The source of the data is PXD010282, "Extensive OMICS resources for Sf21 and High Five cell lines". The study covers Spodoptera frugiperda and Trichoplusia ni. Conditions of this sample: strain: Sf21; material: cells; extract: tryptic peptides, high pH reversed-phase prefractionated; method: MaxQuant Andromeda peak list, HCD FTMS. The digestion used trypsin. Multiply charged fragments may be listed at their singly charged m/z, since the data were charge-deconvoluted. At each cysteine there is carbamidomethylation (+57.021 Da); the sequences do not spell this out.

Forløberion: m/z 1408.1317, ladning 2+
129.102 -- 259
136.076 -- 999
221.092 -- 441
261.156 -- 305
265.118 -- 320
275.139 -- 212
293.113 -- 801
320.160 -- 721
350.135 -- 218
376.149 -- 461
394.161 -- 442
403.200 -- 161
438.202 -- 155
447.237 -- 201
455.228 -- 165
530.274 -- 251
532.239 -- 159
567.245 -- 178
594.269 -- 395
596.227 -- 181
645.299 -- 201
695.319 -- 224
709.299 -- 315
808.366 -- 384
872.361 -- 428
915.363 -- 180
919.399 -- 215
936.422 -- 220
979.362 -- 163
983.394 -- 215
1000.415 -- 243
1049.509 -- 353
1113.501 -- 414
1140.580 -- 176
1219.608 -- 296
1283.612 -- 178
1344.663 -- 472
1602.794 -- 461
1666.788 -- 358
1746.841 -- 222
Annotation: 261.16 is y2+ +NK | 447.24 is y3+ +W | 594.27 is y4+ +M[+15.9949] | 709.30 is y5+ +D | 872.36 is y6+ +Y | 1000.42 is y7+ +Q | 1113.50 is y8+ +L | 1283.61 is y10+ +GI | 1666.79 is y14+ | 221.09 is b2+ +YG | 320.16 is b3+ +V | 129.10 is y1-H2O+ | 530.27 is y4-CH4SO+ | 645.30 is y5-CH4SO+ | 808.37 is y6-CH4SO+ | 936.42 is y7-CH4SO+ | 983.39 is y7-NH3+ | 1049.51 is y8-CH4SO+ | 1219.61 is y10-CH4SO+ | 1602.79 is y14-CH4SO+ | 1746.84 is y16-CH4SO+ | 265.12 is int TY | 293.11 is int YE | 350.14 is int YEG | 376.15 is int YET-H2O | 394.16 is int YET | 136.08 is imm Y
Ranked matches: {"YGVYETYEGSPASQGILQYDM[+15.9949]WNK": "90%"}
Elemental formula: C127H179N29O42S
Monoisotopic mass: 2814.2483 Da
Mass error: +0.2 ppm
Explained intensity: 79%
Cleavages seen: 11 of 23
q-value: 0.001